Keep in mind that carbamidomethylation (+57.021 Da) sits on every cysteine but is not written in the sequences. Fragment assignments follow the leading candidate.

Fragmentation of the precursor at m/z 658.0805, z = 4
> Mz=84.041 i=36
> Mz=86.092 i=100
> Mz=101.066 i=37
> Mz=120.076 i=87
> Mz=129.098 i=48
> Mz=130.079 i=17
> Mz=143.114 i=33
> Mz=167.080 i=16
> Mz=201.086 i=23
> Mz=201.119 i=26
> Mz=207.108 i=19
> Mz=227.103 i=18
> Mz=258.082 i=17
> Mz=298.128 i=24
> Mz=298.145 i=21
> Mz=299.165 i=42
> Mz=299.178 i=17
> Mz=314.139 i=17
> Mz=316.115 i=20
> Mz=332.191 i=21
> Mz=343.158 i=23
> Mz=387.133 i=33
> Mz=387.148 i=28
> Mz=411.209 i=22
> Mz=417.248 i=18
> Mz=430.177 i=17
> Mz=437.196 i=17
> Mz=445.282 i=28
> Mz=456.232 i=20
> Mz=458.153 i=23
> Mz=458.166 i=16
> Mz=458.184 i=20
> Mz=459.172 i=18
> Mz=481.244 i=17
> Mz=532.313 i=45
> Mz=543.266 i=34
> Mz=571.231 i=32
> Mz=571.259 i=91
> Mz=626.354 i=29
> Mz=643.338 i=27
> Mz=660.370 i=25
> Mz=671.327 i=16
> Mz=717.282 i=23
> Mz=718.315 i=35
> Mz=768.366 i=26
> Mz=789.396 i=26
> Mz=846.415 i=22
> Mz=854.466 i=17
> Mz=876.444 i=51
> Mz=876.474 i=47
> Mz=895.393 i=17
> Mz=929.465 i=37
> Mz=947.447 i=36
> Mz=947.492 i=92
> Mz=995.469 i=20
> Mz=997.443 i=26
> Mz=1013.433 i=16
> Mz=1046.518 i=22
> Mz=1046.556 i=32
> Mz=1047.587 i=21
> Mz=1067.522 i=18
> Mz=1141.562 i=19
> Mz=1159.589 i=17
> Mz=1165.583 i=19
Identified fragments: 332.191 is y3, 445.282 is y4, 532.313 is y5, 660.370 is y6, 876.444 is y8, 947.492 is y9, 1046.556 is y10, 299.178 is b3, 626.354 is b6, 643.338 is y6-17, 929.465 is y9-18, 995.469 is b10-18, 1067.522 is b11-17, 316.115 is AED internal
Candidate: GLQVDLQSDGAAAEDIVASEQSLGQK
Confidence: strong, 90%
Modified residues: none
Calculated mass: 2628.2879 Da
Precursor error: +1.9 ppm
Cleavages seen: 9 of 25
Source protein: DNA replication licensing factor MCM4 (MCM4, P33991)
Neutral mass: 2628.293 Da
Order not fixed by the main ion series: G1-Q3, V4-L6, Q7-I16, S19-E20, G24-K26

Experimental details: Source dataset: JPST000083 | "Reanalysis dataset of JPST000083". Material from Homo sapiens was analysed. Sample details: strain: 414C2 induced pluripotent stem cell line; material: cells. Peptides were produced with trypsin as the protease. Measured on TripleTOF 5600.